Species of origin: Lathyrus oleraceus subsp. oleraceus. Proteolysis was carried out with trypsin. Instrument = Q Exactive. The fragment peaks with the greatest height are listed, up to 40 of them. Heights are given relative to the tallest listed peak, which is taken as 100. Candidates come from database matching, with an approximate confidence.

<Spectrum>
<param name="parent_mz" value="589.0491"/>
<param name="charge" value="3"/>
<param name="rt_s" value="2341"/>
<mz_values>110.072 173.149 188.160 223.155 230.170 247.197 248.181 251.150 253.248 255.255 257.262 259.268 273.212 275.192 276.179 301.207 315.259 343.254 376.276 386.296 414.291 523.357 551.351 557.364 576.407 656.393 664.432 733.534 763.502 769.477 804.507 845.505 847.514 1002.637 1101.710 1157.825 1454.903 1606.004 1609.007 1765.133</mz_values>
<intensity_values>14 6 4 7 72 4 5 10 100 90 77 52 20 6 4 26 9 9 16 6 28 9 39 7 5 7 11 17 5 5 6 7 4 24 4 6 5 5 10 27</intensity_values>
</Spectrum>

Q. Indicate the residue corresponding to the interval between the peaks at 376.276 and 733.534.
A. The residue matching the gap of 357.258 is lysine (K) with a TMT 6/10/11-plex tag, residue mass 357.258.

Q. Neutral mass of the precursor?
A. 1764.125 Da [(m/z − 1.00728) × 3].

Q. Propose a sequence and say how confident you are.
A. (tmt)-ALHIVGPDK(tmt)K(tmt) [almost certain]

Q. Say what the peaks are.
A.
- intact tag, 230.170
- b3+, 551.351
- b2+, 414.291
- precursor+, 1765.133
- b1+, 301.207
- y5+, 1002.637
- a1+, 273.212
- y2+, 733.534
- y1+, 376.276
- immonium H, 110.072
- b4+, 664.432
- a3+, 523.357
- a2+, 386.296
- b5+, 763.502
- y6+, 1101.710
- b3++, 276.179